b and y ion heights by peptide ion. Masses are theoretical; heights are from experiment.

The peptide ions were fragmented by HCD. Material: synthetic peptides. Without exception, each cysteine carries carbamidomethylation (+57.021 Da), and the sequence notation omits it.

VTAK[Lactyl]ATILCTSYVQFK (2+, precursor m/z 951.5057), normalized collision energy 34
(147.11, 42.4) y1+
(201.12, 53.1) b2+
(272.16, 100.0) b3+
(294.18, 48.1) y2+
(422.24, 59.9) y3+
(472.28, 30.8) b4+
(521.31, 65.1) y4+
(543.31, 17.9) b5+
(684.37, 38.4) y5+
(771.40, 35.0) y6+
(872.45, 46.2) y7+
(901.97, 19.1) y15++

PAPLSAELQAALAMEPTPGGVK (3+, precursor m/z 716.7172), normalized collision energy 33
(147.11, 7.3) y1+
(169.10, 10.2) b2+
(229.14, 0.9) y5++
(246.18, 3.0) y2+
(266.15, 3.3) b3+
(303.20, 3.3) y3+
(328.19, 6.4) y7++
(360.22, 3.1) y4+
(379.23, 11.7) b4+
(457.28, 86.9) y5+
(466.27, 6.9) b5+
(537.30, 10.4) b6+
(558.32, 7.0) y6+
(655.38, 100.0) y7+
(666.35, 43.0) b7+
(779.43, 13.6) b8+
(784.42, 25.5) y8+
(907.49, 20.2) b9+
(915.46, 49.7) y9+
(978.53, 23.0) b10+
(986.50, 43.8) y10+
(1049.56, 44.5) b11+
(1099.58, 17.8) y11+
(1162.65, 5.2) b12+
(1170.62, 8.9) y12+
(1233.68, 5.3) b13+
(1241.66, 5.6) y13+

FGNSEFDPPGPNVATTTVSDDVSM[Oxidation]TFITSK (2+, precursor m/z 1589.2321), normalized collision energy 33
(147.11, 20.9) y1+
(205.10, 13.2) b2+
(319.14, 22.4) b3+
(335.19, 59.0) y3+
(448.28, 34.5) y4+
(595.34, 23.4) y5+
(696.39, 21.6) y6+
(797.31, 22.4) b7+
(930.46, 23.8) y8+
(1191.08, 100.0) y23++
(1346.61, 28.6) y12+

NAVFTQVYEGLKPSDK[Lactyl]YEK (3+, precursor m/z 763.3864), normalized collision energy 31
(147.11, 48.4) y1+
(186.09, 100.0) b2+
(220.11, 6.8) y3++
(276.16, 12.0) y2+
(285.16, 98.9) b3+
(432.22, 1.7) b4+
(439.22, 16.1) y3+
(590.32, 13.1) y9++
(618.83, 7.5) y10++
(639.33, 25.3) y4+
(661.33, 5.6) b6+
(683.35, 17.0) y11++
(724.38, 3.6) b13++
(764.88, 21.6) y12++
(814.41, 10.1) y13++
(825.41, 1.3) b15++
(841.39, 26.8) y6+
(878.44, 1.8) y14++
(925.47, 3.8) b16++
(928.97, 49.8) y15++
(938.45, 75.0) y7+
(1002.50, 48.8) y16++
(1052.04, 37.1) y17++
(1066.54, 20.7) y8+
(1087.55, 5.6) y18++
(1236.65, 25.5) y10+
(1350.71, 2.4) b12+
(1365.69, 12.5) y11+
(1528.75, 4.7) y12+
(1627.82, 9.4) y13+
(1755.88, 1.7) y14+

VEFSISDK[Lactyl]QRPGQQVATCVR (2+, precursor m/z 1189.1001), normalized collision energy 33
(175.12, 100.0) y1+
(229.12, 44.7) b2+
(274.19, 11.5) y2+
(376.19, 13.4) b3+
(463.22, 18.7) b4+
(576.30, 6.8) b5+
(886.45, 6.0) b15++
(1018.51, 9.9) y9+
(1262.64, 52.4) b10+
(1544.77, 8.9) b13+
(1771.90, 8.0) b15+
(1801.90, 10.6) y15+

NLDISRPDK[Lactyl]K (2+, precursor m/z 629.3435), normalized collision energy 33
(147.11, 37.2) y1+
(228.13, 94.2) b2+
(343.16, 36.6) b3+
(347.23, 100.0) y2+
(401.72, 2.4) y6++
(456.25, 2.4) b4+
(458.27, 10.5) y7++
(515.78, 6.0) y8++
(559.31, 18.8) y4+
(572.32, 4.3) y9++
(699.38, 13.5) b6+
(715.41, 9.9) y5+
(802.44, 46.8) y6+
(911.46, 36.6) b8+
(915.53, 20.9) y7+
(1030.55, 60.2) y8+
(1111.57, 3.1) b9+

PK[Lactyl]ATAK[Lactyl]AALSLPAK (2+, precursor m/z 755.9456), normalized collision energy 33
(147.11, 33.4) y1+
(218.15, 14.2) y2+
(298.18, 64.7) b2+
(315.20, 100.0) y3+
(369.21, 28.6) b3+
(406.73, 7.5) b7++
(428.29, 13.7) y4+
(442.25, 10.5) b8++
(470.26, 12.6) b4+
(515.32, 9.6) y5+
(541.30, 9.8) b5+
(542.31, 4.7) b10++
(628.40, 5.9) y6+
(699.44, 8.6) y7+
(707.42, 3.7) y13++
(741.41, 9.5) b6+
(770.48, 15.5) y8+
(812.45, 10.6) b7+
(883.49, 11.2) b8+
(970.59, 10.5) y9+
(996.57, 5.0) b9+
(1041.63, 13.7) y10+
(1083.60, 3.9) b10+
(1142.68, 25.6) y11+
(1213.72, 47.6) y12+